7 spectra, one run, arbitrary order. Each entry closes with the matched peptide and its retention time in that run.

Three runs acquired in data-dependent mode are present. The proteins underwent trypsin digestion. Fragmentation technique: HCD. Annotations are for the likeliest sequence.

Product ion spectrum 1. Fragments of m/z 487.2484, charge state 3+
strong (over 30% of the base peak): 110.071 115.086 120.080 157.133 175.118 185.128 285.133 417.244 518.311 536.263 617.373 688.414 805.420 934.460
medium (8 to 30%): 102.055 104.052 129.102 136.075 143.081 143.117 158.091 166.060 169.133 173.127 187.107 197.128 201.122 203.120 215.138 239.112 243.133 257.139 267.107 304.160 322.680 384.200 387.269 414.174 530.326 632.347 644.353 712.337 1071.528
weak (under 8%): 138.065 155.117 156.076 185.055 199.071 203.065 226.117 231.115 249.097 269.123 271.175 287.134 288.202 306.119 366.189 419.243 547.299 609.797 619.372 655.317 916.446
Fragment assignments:
- y1 +R, 175.118
- y2 +E, 304.160
- y3 +I, 417.244
- y4 +I, 530.326
- y7 +GMS, 805.420
- y8 +E, 934.460
- y9 +H, 1071.528
- y9^2, 536.263
- y10^2 +F, 609.797
- b2 +AA, 143.081
- b6, 655.317
- b7 +G, 712.337
- y1-NH3, 158.091
- y2-NH3, 287.134
- y6-NH3^2, 366.189
- y8-H2O, 916.446
- a2, 115.086
- internal SI-CO, 173.127
- internal SI, 201.122
- internal IE-CO, 215.138
- internal HE-CO, 239.112
- internal IE, 243.133
- internal HE-H2O, 249.097
- internal FH-CO, 257.139
- internal HE, 267.107
- internal FH, 285.133
- internal VFH, 384.200
- internal FHE, 414.174
- imm. E, 102.055
- imm. M, 104.052
- imm. H, 110.071
- imm. F, 120.080
Peptide: AAVFHEGMSIIER
Estimated probability: 99%
tR = 21.6 min

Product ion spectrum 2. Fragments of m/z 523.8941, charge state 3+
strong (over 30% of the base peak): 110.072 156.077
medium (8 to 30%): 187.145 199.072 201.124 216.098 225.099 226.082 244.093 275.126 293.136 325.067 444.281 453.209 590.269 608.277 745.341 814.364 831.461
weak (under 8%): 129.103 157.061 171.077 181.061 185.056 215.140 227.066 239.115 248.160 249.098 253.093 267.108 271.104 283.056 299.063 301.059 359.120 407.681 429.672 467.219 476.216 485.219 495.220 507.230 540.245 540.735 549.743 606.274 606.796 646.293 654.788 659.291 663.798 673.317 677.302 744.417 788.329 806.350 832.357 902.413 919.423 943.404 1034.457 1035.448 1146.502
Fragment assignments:
- y1 +H, 156.077
- y2 +H, 293.136
- y4 +VD, 507.230
- y5 +T, 608.277
- y6 +H, 745.341
- y7 +S, 832.357
- y8^2 +H, 485.219
- y9^2 +E, 549.743
- y10^2 +I, 606.274
- y11^2 +D, 663.798
- b2 +NE, 244.093
- b3 +D, 359.120
- y2-H2O, 275.126
- y5-H2O, 590.269
- y7-H2O, 814.364
- y7-H2O^2, 407.681
- y8-H2O^2, 476.216
- y9-H2O^2, 540.735
- y11-H2O^2, 654.788
- b2-H2O, 226.082
- b2-NH3, 227.066
- a2, 216.098
- internal TV, 201.124
- internal HS, 225.099
- internal HT, 239.115
- internal EH-H2O, 249.098
- internal DH, 253.093
- internal EH, 267.108
- internal HTVD, 453.209
- internal DIEH, 495.220
- imm. H, 110.072
Peptide: NEDIEHSHTVDHH
Estimated probability: 99%
tR = 12.0 min

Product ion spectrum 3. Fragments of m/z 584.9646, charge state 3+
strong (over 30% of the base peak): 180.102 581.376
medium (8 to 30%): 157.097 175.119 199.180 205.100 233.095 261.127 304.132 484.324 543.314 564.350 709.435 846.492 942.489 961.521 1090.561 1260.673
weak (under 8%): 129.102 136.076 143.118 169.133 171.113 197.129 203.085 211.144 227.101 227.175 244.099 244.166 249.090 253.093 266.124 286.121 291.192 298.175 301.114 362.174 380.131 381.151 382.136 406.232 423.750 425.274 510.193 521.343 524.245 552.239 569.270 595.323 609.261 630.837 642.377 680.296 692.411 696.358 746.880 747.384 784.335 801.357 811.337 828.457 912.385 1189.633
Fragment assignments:
- y1 +R, 175.119
- y4 +PLV, 484.324
- y5 +P, 581.376
- y5^2, 291.192
- y6 +Q, 709.435
- y7 +H, 846.492
- y7^2, 423.750
- y8 +D, 961.521
- y9 +E, 1090.561
- y10 +V, 1189.633
- y10^2, 595.323
- y11 +A, 1260.673
- y11^2, 630.837
- y12^2 +M, 696.358
- y13^2 +T, 746.880
- b2 +IM[Oxidation], 261.127
- b3 +T, 362.174
- y5-NH3, 564.350
- y6-NH3, 692.411
- b2-CH4SO, 197.129
- b3-CH4SO, 298.175
- internal AV-CO, 143.118
- internal AV, 171.113
- internal MA, 203.085
- internal TM-CO, 205.100
- internal PL, 211.144
- internal TM, 233.095
- internal M[Oxidation]T, 249.090
- internal DH, 253.093
- internal HQ, 266.124
- internal TMA-H2O, 286.121
- internal TMA, 304.132
- internal M[Oxidation]TM, 380.131
- internal DHQ, 381.151
- internal EDH, 382.136
- internal EDHQ, 510.193
- y13^2 13C, 747.384
Peptide: IM[Oxidation]TMAVEDHQPPLVR
Estimated probability: 99%
tR = 19.0 min

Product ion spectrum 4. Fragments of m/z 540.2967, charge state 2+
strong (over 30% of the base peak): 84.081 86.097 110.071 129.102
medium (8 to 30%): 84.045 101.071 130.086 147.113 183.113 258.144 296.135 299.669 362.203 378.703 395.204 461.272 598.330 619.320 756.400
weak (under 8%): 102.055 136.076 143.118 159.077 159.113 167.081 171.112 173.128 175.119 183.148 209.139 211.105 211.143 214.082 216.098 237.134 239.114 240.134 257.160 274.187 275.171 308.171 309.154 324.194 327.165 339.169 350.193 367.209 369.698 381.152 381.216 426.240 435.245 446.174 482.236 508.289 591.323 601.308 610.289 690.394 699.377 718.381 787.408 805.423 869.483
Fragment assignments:
- y1 +K, 147.113
- y2 +Q, 275.171
- y3 +S, 362.203
- y4 +V, 461.272
- y5 +H, 598.330
- y5^2, 299.669
- y6 +T, 699.377
- y6^2, 350.193
- y7 +G, 756.400
- y7^2, 378.703
- y8 +L, 869.483
- y8^2, 435.245
- b2 +[Gln->pyro-Glu]-QV, 211.105
- b3 +L, 324.194
- b4 +G, 381.216
- b6 +TH, 619.320
- b7 +V, 718.381
- b8 +S, 805.423
- y1-H2O, 129.102
- y1-NH3, 130.086
- y2-H2O, 257.160
- y2-NH3, 258.144
- y7-H2O^2, 369.698
- y8-H2O^2, 426.240
- b6-H2O, 601.308
- b8-H2O, 787.408
- a1, 84.045
- a2, 183.113
- a6, 591.323
- a7, 690.394
- internal LG-CO, 143.118
- internal GT, 159.077
- internal LG, 171.112
- internal HV-CO, 209.139
- internal SQ, 216.098
- internal HV, 237.134
- internal TH, 239.114
- internal GTH, 296.135
- internal GTHV, 395.204
- imm. K-NH3, 84.081
- imm. L/I, 86.097
- imm. Q, 101.071
- imm. H, 110.071
Peptide: [Gln->pyro-Glu]-QVLGTHVSQK
Estimated probability: 99%
tR = 15.6 min

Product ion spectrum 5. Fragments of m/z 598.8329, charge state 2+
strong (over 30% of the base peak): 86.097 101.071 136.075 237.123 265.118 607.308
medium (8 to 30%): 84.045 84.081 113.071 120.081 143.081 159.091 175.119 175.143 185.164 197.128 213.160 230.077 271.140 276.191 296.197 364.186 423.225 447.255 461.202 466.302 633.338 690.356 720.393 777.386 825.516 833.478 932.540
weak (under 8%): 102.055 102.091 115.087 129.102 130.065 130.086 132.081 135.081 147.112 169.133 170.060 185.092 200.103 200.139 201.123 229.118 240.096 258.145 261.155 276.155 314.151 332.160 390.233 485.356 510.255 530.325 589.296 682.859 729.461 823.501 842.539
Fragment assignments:
- y1 +K, 147.112
- y2 +E, 276.155
- y3 +F, 423.225
- y4 +S, 510.255
- y5 +P, 607.308
- y6 +L, 720.393
- y7 +L, 833.478
- y8 +V, 932.540
- b2 +TY, 265.118
- b3 +V, 364.186
- y1-H2O, 129.102
- y1-NH3, 130.086
- y2-H2O, 258.145
- y5-H2O, 589.296
- a2, 237.123
- internal PS, 185.092
- internal VL-CO, 185.164
- internal VL, 213.160
- internal PSF-H2O, 314.151
- internal PSF, 332.160
- internal PSFE, 461.202
- imm. E-H2O, 84.045
- imm. K-NH3, 84.081
- imm. L/I, 86.097
- imm. E, 102.055
- imm. F, 120.081
- imm. Y, 136.075
Peptide: TYVLLPSFEK
Estimated probability: 99%
tR = 26.3 min

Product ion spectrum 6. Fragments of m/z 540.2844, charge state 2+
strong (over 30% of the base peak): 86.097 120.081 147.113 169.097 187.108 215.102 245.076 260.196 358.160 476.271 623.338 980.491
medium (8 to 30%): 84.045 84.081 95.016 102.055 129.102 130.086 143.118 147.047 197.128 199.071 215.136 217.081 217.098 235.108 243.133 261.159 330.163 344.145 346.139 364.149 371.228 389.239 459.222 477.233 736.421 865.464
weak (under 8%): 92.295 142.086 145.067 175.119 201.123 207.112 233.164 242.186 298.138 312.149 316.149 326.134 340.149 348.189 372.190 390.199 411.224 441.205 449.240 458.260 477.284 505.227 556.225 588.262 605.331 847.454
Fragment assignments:
- y1 +K, 147.113
- y2 +L, 260.196
- y3 +E, 389.239
- y4 +S, 476.271
- y5 +F, 623.338
- y6 +L, 736.421
- y7 +E, 865.464
- y8 +D, 980.491
- b2 +VD, 215.102
- b3 +E, 344.145
- y1-H2O, 129.102
- y1-NH3, 130.086
- y2-H2O, 242.186
- y3-H2O, 371.228
- y4-H2O, 458.260
- y5-H2O, 605.331
- y7-H2O, 847.454
- b3-H2O, 326.134
- a2, 187.108
- a3, 316.149
- internal SE-H2O, 199.071
- internal FS-CO, 207.112
- internal SE, 217.081
- internal FS-H2O, 217.098
- internal LF-CO, 233.164
- internal FS, 235.108
- internal EL, 243.133
- internal DE, 245.076
- internal LF, 261.159
- internal SEL, 330.163
- internal DEL-H2O, 340.149
- internal FSE-H2O, 346.139
- internal LFS, 348.189
- internal DEL, 358.160
- internal FSE, 364.149
- internal ELF-H2O, 372.190
- internal ELF, 390.199
- internal ELFS, 477.233
- internal DELF, 505.227
- imm. E-H2O, 84.045
- imm. K-NH3, 84.081
- imm. L/I, 86.097
- imm. E, 102.055
- imm. F, 120.081
Peptide: VDELFSELK
Estimated probability: 99%
tR = 24.4 min

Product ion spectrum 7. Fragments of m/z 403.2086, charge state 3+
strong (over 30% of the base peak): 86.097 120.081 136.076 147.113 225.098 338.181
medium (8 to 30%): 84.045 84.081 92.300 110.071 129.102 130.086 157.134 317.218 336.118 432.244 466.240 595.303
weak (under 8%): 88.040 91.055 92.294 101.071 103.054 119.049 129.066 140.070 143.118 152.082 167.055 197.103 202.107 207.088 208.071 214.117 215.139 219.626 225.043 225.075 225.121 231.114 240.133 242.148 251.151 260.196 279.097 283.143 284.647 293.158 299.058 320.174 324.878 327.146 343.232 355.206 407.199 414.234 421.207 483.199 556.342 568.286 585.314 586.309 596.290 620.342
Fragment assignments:
- y1 +K, 147.113
- y2 +I, 260.196
- y3 +G, 317.218
- y4 +D, 432.244
- y5 +Y, 595.303
- b2 +SH, 225.098
- b3 +I, 338.181
- b4 +Q, 466.240
- y1-H2O, 129.102
- y1-NH3, 130.086
- y4-H2O, 414.234
- b2-H2O, 207.088
- b3-H2O, 320.174
- a2, 197.103
- internal IQ, 242.148
- internal HI, 251.151
- internal YD, 279.097
- internal YDG, 336.118
- imm. Q-NH3, 84.045
- imm. K-NH3, 84.081
- imm. L/I, 86.097
- imm. D, 88.040
- imm. Q, 101.071
- imm. H, 110.071
- imm. F, 120.081
- imm. Y, 136.076
Peptide: SHIQFYDGIK
Estimated probability: 99%
tR = 19.0 min